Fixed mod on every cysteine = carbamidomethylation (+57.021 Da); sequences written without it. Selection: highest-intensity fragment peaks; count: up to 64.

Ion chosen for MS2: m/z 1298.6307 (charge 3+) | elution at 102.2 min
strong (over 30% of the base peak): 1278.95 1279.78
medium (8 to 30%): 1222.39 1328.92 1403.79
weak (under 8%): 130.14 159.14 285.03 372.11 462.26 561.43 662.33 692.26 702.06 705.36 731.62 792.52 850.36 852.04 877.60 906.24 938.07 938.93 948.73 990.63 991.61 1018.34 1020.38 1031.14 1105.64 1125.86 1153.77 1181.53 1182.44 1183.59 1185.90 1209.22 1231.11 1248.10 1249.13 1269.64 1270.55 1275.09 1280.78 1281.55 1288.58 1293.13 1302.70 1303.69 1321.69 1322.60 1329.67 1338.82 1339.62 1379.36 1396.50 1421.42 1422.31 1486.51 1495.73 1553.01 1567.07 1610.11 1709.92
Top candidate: WGQSAFDNFSVVPPGTGICHQVNLEYLSQTVWTR
ID confidence: high, 90%
PTMs: only the fixed ones | Elemental formula: C176H257N47O52S | Calculated mass: 3892.8631 Da | Precursor error: +1.8 ppm | Explained intensity: 37% | Precursor neutral mass: 3892.870 Da
Labelled peaks: 1278.95: y(22)^2; 1553.01: b(28)^2; 1338.82: b(12); 1339.62: b(12) isotope; 877.60: y(7); 1421.42: y(25)^2; 792.52: b(7); 1321.69: b(12)-17; 990.63: y(8); 372.11: b(3); 1153.77: y(9); 662.33: y(5); 462.26: y(3); 561.43: y(4); 1322.60: b(12)-17 isotope

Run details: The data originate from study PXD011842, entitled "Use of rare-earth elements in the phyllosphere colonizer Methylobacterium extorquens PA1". The biological source of the sample is Methylorubrum extorquens PA1. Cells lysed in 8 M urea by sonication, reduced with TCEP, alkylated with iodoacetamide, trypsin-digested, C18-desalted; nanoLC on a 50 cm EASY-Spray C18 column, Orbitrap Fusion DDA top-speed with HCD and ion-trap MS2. Sample conditions: strain: PA1; material: bacterial cells. Enzymatic digestion was performed using trypsin. Instrument = Orbitrap Fusion; fragmentation = HCD. MS2 resolution: low (0.5 m/z tolerance).